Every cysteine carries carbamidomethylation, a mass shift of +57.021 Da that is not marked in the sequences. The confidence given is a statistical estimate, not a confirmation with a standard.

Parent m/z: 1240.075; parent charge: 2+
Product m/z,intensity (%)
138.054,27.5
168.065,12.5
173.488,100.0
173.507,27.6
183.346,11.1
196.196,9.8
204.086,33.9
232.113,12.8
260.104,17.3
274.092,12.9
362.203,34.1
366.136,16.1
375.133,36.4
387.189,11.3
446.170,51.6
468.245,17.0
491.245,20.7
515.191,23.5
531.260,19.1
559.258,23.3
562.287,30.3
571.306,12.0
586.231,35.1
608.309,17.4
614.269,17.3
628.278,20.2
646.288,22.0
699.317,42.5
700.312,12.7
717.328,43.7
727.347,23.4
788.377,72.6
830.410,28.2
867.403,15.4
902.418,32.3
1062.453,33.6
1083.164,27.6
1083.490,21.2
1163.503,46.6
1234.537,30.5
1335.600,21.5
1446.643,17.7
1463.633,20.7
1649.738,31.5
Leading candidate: CVDALSAISVQTATCNPEAESQK, firm, 99%
Mods: only the fixed ones
Calculated monoisotopic mass: 2478.1367 Da
Explained intensity: 60%
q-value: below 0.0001
Source protein: Macrophage mannose receptor 1 (Mrc1, Q61830)
Location: 35-57
Precursor neutral mass: 2478.135 Da
Order not shown by the fragments: C1-V2, S9-V10, P17-E18, S21-K23
Fragment assignments: y3 = 362.203, y4 = 491.245, y5 = 562.287, y7 = 788.377, y8 = 902.418, y9 = 1062.453, y10 = 1163.503, y11 = 1234.537, y12 = 1335.600, y13 = 1463.633, y15 = 1649.738, b2 = 260.104, b3 = 375.133, b4 = 446.170, b5 = 559.258, b6 = 646.288, b7 = 717.328, b8 = 830.410, y13-NH3 = 1446.643, b6-H2O = 628.278, b7-H2O = 699.317, a2 = 232.113, a5 = 531.260, internal DALS = 387.189

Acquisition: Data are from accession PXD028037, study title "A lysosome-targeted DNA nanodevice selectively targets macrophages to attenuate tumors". Sampled organism(s): Mus musculus. The peptides result from digestion with trypsin. The peptide ions were fragmented by HCD; the mass spectrometer was Orbitrap Fusion Lumos.